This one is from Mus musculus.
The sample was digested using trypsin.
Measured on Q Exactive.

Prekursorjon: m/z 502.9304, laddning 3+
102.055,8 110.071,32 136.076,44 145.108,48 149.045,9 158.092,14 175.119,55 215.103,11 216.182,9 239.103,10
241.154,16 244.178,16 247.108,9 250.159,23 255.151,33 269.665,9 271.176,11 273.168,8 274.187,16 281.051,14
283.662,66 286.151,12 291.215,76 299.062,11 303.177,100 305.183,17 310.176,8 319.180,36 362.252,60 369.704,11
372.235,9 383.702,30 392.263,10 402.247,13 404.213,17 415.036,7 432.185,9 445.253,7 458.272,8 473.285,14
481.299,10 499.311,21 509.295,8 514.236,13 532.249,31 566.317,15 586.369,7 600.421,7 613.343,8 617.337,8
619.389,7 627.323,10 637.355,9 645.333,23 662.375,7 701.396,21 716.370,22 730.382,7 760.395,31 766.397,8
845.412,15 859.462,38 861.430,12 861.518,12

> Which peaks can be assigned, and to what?
291.215 [y1 +K[+144.1021]] | 362.252 [y2 +A] | 499.311 [y3 +H] | 250.159 [y3^2] | 662.375 [y4 +Y] | 532.249 [b5] | 645.333 [b6 +L] | 716.370 [b7 +A] | 845.412 [b8 +E] | 274.187 [y1-NH3] | 481.299 [y3-H2O] | 514.236 [b5-H2O] | 627.323 [b6-H2O] | 303.177 [a2] | 617.337 [a6] | 102.055 [imm E] | 110.071 [imm H] | 136.076 [imm Y] | 145.108 [tag ion]

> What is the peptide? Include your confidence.
[+144.1021]-EGGGSLAEYHAK[+144.1021] (99%)

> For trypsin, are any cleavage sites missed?
No site was missed.

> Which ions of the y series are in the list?
y1, y2, y3 and y4.

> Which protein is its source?
Apolipoprotein A-I (APOA1, P15497, Bos taurus), residues 206 to 217.